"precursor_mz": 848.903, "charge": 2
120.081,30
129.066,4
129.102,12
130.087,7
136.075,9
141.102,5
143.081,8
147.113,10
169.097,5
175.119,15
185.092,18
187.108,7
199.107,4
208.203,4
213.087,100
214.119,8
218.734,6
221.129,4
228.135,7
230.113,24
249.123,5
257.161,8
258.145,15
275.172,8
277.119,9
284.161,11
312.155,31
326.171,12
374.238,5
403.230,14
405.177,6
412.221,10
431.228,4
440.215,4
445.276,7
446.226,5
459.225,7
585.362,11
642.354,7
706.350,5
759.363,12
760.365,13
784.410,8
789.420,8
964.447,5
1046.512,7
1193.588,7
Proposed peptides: {"GAPDVFEQFNM[Oxidation]AVQK": "secure"}
PTMs: oxidation on M11
Elemental formula: C75H113N19O24S
Monoisotopic mass: 1695.7927 Da
Intensity explained: 27%
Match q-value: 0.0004
Protein's organism: Proteus mirabilis
Precursor neutral mass: 1695.791 Da
Residues whose order the peaks leave open: G1-A2, P3-V5, F6-F9, N10-M11
Ions assigned:
120.081  Imm-F
129.066  b2
129.102  y1-H2O
130.087  y1-NH3
147.113  y1
257.161  y2-H2O
258.145  y2-NH3
275.172  y2
374.238  y3
412.221  a5
440.215  b5
445.276  y4
642.354  y6-CH4SO
706.350  y6
964.447  y8-NH3
1193.588  y10-CH4SO

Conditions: The study's record names Candida albicans and Proteus mirabilis HI4320. Recorded for this sample: strain: HI4320; medium: KBM cell culture medium; treatment: none (unconditioned medium); time: 5 h. Proteolytic enzyme: trypsin. Measurements were performed with Q Exactive HF as the instrument.